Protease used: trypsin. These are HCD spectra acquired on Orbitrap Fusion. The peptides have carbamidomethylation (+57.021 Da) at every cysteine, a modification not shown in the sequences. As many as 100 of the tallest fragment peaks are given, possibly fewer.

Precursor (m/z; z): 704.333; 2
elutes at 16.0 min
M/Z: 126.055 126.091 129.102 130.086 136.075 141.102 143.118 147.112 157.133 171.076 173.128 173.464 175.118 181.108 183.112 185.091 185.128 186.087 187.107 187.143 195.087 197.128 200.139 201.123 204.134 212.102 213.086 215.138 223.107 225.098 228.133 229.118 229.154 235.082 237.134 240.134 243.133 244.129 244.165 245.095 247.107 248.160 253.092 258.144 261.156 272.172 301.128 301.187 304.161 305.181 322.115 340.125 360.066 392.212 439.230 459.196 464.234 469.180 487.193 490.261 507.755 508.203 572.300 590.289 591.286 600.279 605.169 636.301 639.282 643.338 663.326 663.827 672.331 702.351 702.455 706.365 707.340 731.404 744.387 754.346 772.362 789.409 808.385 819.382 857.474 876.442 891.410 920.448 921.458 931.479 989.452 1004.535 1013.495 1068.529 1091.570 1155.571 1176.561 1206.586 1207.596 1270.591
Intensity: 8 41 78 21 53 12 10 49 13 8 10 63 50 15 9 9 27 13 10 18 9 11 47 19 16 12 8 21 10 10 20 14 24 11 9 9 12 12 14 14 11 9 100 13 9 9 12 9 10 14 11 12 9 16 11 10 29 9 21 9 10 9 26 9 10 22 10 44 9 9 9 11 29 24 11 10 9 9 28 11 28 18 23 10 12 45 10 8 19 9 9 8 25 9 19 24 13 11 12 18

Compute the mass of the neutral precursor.
1406.651 Da [(m/z − 1.00728) × 2].

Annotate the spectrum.
129.102 (y(1)-H2O), 130.086 (y(1)-NH3), 147.112 (y(1)), 187.107 (y(2)-NH3), 204.134 (y(2)), 225.098 (a(2)), 235.082 (b(2)-H2O), 253.092 (b(2)), 305.181 (y(3)), 322.115 (b(3)-H2O), 340.125 (b(3)), 392.212 (y(4)), 459.196 (a(4)), 469.180 (b(4)-H2O), 487.193 (b(4)), 572.300 (y(6)-CH4SO), 600.279 (b(5)), 636.301 (y(6)), 643.338 (y(7)-CH4SO), 672.331 (p-CH4SO²⁺), 707.340 (y(7)), 744.387 (y(8)-CH4SO), 754.346 (b(7)-H2O), 772.362 (b(7)), 808.385 (y(8)), 857.474 (y(9)-CH4SO), 921.458 (y(9)), 1004.535 (y(10)-CH4SO), 1068.529 (y(10)), 1091.570 (y(11)-CH4SO), 1155.571 (y(11)), 1270.591 (y(12))

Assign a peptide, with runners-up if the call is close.
HDSFITAPM(ox)STGK
Certainty: 99%

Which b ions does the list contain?
b2, b3, b4, b5 and b7.

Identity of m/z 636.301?
Peak at m/z 636.301, assigned y(6): the last 6 residues (PMSTGK), charge 1+.

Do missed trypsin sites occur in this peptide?
Missed sites: 0.